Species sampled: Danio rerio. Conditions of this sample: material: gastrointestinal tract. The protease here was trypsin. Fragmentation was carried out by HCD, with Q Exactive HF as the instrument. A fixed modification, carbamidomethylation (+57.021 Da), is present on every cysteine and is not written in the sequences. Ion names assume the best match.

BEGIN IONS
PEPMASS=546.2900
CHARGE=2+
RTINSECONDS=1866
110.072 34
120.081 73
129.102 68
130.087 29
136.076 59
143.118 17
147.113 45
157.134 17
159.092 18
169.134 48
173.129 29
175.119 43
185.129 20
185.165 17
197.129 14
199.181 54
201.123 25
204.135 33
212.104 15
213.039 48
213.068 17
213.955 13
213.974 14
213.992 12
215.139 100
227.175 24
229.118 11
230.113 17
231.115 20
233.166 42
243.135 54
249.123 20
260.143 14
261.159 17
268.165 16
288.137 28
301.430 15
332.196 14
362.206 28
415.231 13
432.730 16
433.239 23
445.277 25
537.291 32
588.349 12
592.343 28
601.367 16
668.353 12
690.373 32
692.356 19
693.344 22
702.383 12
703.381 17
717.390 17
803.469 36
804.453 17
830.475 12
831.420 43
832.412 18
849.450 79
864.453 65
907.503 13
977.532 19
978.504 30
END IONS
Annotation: 147.11 -> y1 | 204.14 -> y2 | 332.20 -> y3 | 445.28 -> y4 | 592.34 -> y5 | 849.45 -> y7 | 978.50 -> y8 | 243.14 -> b2 | 129.10 -> y1-18 | 130.09 -> y1-17 | 703.38 -> y6-17 | 832.41 -> y7-17 | 215.14 -> a2 | 537.29 -> precursor-18^2+ | 120.08 -> F immonium
Potential peptides:
  LEEQFLQGK: near certain, 99%
Error: -0.4 ppm
Share of listed intensity explained: 36%
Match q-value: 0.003
Neutral mass: 1090.565 Da
Specificity: one end was not made by the enzyme
Stretches of unproven order: E3-Q4